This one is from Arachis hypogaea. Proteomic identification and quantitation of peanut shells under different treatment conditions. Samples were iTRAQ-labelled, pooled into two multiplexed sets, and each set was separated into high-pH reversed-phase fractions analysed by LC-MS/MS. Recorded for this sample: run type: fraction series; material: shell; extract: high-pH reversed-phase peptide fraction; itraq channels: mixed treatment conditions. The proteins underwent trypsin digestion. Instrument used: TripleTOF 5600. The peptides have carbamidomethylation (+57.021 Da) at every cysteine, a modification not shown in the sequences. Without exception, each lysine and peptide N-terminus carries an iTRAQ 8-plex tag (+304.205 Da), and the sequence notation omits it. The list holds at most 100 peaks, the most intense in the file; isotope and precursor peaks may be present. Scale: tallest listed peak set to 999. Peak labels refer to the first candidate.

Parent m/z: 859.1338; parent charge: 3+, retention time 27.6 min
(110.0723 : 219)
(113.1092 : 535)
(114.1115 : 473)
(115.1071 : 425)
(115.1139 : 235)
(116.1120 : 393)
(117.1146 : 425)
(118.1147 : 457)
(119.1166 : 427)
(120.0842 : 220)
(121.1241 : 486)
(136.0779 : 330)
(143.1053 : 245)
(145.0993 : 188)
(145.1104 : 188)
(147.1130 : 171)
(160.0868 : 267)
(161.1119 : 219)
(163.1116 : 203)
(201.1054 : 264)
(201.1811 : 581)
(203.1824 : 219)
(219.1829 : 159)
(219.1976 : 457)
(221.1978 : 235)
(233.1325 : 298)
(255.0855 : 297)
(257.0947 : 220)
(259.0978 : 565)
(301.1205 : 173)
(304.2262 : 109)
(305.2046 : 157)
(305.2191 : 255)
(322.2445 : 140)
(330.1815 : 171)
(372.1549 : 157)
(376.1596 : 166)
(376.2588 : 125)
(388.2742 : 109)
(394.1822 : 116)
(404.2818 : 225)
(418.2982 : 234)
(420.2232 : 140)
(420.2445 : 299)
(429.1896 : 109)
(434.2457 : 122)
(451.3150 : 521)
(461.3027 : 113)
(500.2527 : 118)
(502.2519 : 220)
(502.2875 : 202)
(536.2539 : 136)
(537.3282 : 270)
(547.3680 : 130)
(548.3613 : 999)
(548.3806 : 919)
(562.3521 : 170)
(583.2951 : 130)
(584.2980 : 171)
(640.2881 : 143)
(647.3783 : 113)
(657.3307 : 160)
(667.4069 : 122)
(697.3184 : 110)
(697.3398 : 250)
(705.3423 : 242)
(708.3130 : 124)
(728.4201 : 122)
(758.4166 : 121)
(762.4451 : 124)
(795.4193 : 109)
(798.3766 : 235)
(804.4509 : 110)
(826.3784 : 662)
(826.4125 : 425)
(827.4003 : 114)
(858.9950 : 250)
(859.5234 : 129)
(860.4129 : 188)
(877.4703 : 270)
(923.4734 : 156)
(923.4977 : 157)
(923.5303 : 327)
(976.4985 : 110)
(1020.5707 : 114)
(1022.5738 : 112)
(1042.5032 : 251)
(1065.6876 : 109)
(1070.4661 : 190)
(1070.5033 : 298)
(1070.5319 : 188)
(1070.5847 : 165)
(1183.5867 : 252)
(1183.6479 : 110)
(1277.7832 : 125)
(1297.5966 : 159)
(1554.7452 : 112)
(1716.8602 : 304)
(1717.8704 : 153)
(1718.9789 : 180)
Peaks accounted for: 451.3150 [y1 +K]; 548.3613 [y2 +P]; 923.4977 [y5 +PYD]; 1022.5738 [y6 +V]; 420.2445 [b1 +D]; 583.2951 [b2 +Y]; 697.3398 [b4 +GG]; 826.3784 [b5 +E]; 1070.5033 [b7 +PF]; 1183.5867 [b8 +I]; 1042.5032 [a7]; 136.0779 [Imm-Y]; 113.1092 [tag reporter]; 114.1115 [tag reporter]; 115.1071 [tag reporter]; 115.1139 [tag reporter]; 116.1120 [tag reporter]; 117.1146 [tag reporter]; 118.1147 [tag reporter]; 119.1166 [tag reporter]
Ranking:
1. DYGGEPFINGQAVPYDPK (confidence 99%)
Modified residues: only the fixed ones
Monoisotopic mass: 2574.3216 Da
Matched intensity: 32%
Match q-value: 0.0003